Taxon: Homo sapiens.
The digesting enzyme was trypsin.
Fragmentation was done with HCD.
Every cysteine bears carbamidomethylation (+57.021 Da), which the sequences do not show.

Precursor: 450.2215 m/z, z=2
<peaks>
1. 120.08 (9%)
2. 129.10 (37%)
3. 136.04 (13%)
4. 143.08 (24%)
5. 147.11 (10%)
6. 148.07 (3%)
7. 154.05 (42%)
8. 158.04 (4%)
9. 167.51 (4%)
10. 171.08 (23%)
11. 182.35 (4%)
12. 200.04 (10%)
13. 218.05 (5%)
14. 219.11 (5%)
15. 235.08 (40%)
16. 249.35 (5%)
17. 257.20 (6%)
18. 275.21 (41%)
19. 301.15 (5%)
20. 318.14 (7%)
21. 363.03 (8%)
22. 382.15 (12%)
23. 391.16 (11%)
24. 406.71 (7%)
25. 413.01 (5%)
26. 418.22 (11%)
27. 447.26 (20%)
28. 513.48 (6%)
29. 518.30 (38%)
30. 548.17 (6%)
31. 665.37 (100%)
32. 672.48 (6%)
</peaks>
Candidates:
1. SM[Oxidation]FAGDKK, 99%
Modified residues: oxidation on M2; Chemical formula: C38H62N10O13S; Precursor mass error: +7.3 ppm; Backbone bonds with an ion: 6 of 7; Taxon: Homo sapiens; Measured neutral mass: 898.428 Da; Residues the ladder does not order: G5-D6
Fragment assignments: 147.11 (y1 +K) | 275.21 (y2 +K) | 447.26 (y4 +GD) | 518.30 (y5 +A) | 665.37 (y6 +F) | 406.71 (y7^2 +M[Oxidation]) | 235.08 (b2 +SM[Oxidation]) | 382.15 (b3 +F) | 129.10 (y1-H2O) | 257.20 (y2-H2O) | 171.08 (b2-CH4SO) | 318.14 (b3-CH4SO) | 418.22 (p-CH4SO^2) | 219.11 (internal FA) | 301.15 (internal GDK) | 391.16 (internal FAGD) | 120.08 (immonium F)